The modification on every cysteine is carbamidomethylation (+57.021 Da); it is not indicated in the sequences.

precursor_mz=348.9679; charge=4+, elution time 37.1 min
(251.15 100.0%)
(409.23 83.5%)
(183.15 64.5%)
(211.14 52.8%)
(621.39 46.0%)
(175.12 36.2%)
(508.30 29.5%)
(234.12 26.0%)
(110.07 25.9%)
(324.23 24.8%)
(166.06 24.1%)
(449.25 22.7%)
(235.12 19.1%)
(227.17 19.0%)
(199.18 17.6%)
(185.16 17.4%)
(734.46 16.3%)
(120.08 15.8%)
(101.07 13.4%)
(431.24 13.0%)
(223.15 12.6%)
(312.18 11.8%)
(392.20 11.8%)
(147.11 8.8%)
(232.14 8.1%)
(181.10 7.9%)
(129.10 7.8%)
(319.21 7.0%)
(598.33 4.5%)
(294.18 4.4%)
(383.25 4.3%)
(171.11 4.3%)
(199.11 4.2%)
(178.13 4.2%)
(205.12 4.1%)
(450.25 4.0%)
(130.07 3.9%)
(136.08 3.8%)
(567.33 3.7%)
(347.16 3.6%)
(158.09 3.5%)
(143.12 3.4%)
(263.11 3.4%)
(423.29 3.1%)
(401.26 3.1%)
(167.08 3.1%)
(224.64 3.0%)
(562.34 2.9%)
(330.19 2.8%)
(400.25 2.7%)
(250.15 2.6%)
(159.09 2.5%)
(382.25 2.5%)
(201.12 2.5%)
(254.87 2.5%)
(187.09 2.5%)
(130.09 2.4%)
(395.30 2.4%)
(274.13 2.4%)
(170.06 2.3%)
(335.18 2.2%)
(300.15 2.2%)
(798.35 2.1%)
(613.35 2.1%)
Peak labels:
  175.12 y1 +R
  312.18 y2 +H
  409.23 y3 +P
  205.12 y3^2+
  508.30 y4 +V
  621.39 y5 +L
  734.46 y6 +L
  251.15 b2 +LH
  449.25 b4 +PT
  562.34 b5 +L
  158.09 y1-17
  392.20 y3-17
  330.19 b3-18
  431.24 b4-18
  223.15 a2
  171.11 int PT-28
  183.15 int LP-28
  199.11 int PT
  211.14 int LP
  235.12 int HP
  324.23 int LPL
  110.07 immonium H
Suggested sequence: LHPTLPLLVPHR (firm, 99%)
Modified residues: none
Molecular formula: C66H109N19O14
Precursor error: +1.7 ppm
Bonds covered: 9 of 11
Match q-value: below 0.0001
Neutral mass: 1391.842 Da

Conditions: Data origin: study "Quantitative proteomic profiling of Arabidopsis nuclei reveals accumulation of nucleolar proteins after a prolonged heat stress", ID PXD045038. Organism of origin: Arabidopsis thaliana. Sample conditions: strain: Col-0; material: seedling nuclei; time: 15-day-old seedlings; medium: MS medium with 1% sucrose; extract: nuclear protein extract. Enzymatic digestion was performed using trypsin. Measurements were performed with Q Exactive Plus as the instrument.